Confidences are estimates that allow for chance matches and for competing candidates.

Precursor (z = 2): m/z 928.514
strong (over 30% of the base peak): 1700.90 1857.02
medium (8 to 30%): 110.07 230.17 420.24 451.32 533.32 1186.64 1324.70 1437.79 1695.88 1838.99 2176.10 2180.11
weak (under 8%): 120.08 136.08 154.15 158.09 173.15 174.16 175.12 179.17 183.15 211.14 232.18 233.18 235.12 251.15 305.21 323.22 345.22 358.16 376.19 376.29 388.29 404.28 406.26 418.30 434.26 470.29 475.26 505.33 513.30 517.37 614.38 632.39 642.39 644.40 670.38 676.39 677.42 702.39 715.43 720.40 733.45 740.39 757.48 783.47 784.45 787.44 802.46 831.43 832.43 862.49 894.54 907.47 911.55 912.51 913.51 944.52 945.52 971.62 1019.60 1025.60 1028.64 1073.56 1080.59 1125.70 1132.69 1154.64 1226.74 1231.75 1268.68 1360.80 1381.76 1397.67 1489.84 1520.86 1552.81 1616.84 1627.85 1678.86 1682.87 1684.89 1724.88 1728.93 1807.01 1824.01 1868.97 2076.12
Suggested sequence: (tmtpro)-DIHLEIENLVNSR (confidence 99%)
Modifications: a TMTpro tag on the N-terminus | Chemical formula: C74[13C]7H135N21[15N]2O26 | Calculated monoisotopic mass: 1855.0124 Da | Share of listed intensity explained: 24% | Bonds covered: 11 of 12 | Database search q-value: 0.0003 | Protein match: F-actin-monooxygenase MICAL3-like (LOC103048923, A0A9F5IF36) | Species: Python bivittatus | Measured neutral mass: 1855.013 Da
Ions assigned:
110.07,imm H
158.09,y1-17
175.12,y1
305.21,tag ion
376.19,y3
420.24,b1
475.26,y4
505.33,a2
513.30,b6^2
533.32,b2
642.39,a3
670.38,b3
702.39,y6
783.47,b4
831.43,y7
832.43,y7 isotope
912.51,b5
944.52,y8
945.52,y8 isotope
1025.60,b6
1073.56,y9
1154.64,b7
1186.64,y10
1268.68,b8
1381.76,b9

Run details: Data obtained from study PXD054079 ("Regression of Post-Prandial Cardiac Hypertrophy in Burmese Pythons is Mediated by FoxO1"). Species sampled: Python bivittatus. Experimental condition: material: heart ventricle tissue; mixed: pooled feeding timepoints (TMT multiplex). Protein digestion was performed with trypsin. Which instrument? Q Exactive HF-X. The peak lists were processed by MaxQuant, which moves fragments of known charge to their 1+ m/z.